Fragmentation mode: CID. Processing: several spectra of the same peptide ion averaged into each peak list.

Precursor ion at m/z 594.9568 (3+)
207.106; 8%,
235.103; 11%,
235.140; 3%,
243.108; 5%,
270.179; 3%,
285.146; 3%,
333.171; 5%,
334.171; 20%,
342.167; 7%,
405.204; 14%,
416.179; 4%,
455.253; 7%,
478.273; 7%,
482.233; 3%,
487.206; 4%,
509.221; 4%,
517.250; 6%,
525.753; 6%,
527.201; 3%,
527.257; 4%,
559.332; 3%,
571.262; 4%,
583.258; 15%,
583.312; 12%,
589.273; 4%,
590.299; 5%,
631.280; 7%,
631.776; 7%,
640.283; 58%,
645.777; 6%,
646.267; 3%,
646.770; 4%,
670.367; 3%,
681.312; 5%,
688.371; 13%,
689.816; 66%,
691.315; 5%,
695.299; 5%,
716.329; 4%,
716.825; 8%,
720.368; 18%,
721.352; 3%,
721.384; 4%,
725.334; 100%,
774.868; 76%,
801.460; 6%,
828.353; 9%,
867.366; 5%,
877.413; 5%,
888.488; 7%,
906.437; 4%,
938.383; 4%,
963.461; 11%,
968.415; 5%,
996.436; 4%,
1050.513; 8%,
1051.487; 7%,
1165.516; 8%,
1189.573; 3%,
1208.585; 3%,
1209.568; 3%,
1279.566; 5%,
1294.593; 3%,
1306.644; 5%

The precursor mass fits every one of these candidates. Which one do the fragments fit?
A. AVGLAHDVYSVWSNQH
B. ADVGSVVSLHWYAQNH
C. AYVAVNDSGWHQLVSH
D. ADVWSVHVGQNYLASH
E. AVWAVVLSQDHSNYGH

Result: C, AYVAVNDSGWHQLVSH.

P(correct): 99%
Assigned peaks: 207.11: a2; 235.10: b2; 243.11: y2; 270.18: internal VAV; 285.15: internal AVN; 334.17: b3; 342.17: y3; 405.20: b4; 455.25: y4; 478.27: internal HQLV; 482.23: y8²⁺; 509.22: internal GWHQ; 517.25: y9-NH3²⁺; 525.75: y9²⁺; 571.26: y15³⁺; 583.26: y10²⁺; 583.31: y5; 589.27: p-NH3³⁺; 631.28: y11-H2O²⁺; 631.78: y11-NH3²⁺; 640.28: y11²⁺; 681.31: y12-NH3²⁺; 689.82: y12²⁺; 716.33: b7-NH3; 716.83: y13-NH3²⁺; 720.37: y6; 721.35: b13²⁺; 725.33: y13²⁺; 774.87: y14²⁺; 906.44: y7; 963.46: y8; 1050.51: y9; 1165.52: y10; 1279.57: y11